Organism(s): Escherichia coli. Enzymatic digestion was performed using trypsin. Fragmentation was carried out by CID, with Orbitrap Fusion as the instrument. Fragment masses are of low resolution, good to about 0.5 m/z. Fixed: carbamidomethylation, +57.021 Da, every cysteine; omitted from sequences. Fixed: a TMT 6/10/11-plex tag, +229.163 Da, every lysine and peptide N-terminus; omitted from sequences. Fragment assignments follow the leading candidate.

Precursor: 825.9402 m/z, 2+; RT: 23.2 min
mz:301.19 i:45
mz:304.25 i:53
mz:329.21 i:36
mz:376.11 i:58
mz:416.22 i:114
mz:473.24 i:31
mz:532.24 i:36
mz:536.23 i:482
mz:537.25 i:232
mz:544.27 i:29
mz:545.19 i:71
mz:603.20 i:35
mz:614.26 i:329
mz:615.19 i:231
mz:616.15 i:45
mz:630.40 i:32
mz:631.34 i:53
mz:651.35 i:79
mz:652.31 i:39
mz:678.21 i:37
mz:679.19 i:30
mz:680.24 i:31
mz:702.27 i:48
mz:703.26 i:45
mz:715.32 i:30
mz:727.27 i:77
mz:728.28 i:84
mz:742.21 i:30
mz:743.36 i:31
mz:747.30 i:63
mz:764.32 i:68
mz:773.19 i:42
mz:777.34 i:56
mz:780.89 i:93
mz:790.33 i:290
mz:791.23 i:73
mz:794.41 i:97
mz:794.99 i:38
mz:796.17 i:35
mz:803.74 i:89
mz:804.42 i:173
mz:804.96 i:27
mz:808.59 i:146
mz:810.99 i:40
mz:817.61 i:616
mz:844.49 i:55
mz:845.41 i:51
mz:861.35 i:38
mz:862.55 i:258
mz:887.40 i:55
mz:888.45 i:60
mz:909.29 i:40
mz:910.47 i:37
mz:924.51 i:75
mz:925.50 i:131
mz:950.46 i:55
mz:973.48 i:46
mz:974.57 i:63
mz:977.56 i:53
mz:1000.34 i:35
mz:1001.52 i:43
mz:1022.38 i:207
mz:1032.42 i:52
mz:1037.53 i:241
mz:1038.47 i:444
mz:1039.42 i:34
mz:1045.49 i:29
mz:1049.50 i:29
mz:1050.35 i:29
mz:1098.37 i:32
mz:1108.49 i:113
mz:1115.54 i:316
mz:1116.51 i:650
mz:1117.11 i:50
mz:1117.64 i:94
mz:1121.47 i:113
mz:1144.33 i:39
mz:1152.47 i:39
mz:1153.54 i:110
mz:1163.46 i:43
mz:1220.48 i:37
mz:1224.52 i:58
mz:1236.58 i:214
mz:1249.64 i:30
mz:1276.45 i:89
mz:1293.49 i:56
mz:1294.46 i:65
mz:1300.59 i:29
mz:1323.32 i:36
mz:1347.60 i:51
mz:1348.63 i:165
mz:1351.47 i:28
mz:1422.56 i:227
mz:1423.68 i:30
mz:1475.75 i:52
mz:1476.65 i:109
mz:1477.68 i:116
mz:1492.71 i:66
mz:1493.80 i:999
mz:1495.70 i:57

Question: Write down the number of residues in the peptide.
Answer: Its length is 10 residues.

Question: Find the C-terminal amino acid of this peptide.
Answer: Lysine [K].

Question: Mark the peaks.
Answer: y1 = 376.11, y2 = 536.23, y2 M+1 = 537.25, b4 = 614.26, y3 = 651.35, y3 M+1 = 652.31, b5 = 727.27, y4-NH3 = 747.30, y4 = 764.32, b6 = 887.40, y5 = 924.51, y6 = 1037.53, b8 = 1115.54, y7 = 1152.47

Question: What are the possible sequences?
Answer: PTADLCIDCK [secure, 99%]